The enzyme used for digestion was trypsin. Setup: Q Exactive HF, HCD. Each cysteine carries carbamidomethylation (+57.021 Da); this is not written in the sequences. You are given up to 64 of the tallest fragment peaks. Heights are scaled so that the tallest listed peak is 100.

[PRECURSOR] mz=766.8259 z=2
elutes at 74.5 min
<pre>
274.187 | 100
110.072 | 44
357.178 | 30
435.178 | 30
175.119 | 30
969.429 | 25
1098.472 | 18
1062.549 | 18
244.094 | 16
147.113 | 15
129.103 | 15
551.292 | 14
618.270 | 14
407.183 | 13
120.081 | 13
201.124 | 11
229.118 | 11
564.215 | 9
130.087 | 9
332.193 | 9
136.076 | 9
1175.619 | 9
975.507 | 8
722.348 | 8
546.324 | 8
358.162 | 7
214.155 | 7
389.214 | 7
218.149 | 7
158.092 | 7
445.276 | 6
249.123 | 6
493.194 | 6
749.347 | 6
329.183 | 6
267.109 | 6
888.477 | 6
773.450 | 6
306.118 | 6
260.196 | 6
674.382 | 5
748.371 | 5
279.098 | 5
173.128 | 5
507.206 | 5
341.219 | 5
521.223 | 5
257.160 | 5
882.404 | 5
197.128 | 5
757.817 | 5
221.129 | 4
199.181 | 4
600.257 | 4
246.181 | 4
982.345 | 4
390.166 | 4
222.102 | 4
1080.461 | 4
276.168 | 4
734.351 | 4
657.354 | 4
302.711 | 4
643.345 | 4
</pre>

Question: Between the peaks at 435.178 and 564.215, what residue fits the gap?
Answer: That is a gap of 129.037, so it matches glutamate (E) (residue mass 129.043).

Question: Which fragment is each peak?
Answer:
175.12 y1
276.17 y2
551.29 y4
882.40 y7
969.43 y8
1098.47 y9
618.27 y10²⁺
435.18 b3
564.22 b4
982.35 b8
158.09 y1-NH3
749.35 y6-H2O
1080.46 y9-H2O
407.18 a3
757.82 parent-H2O²⁺
110.07 immonium H
120.08 immonium F

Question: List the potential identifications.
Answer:
- [Gln->pyro-Glu]-QWHESDTDFQTR (confidence 0.99)

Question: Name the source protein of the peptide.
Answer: TBC1 domain family member 15 (tbc-14, A0A164D380, Caenorhabditis elegans), residues 341 to 352.

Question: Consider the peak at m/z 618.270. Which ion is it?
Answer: m/z 618.270 = y10²⁺; the last 10 residues (HESDTDFQTR), charge 2+.

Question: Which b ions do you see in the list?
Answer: b3, b4 and b8.

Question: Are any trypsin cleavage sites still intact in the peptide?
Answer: No, none.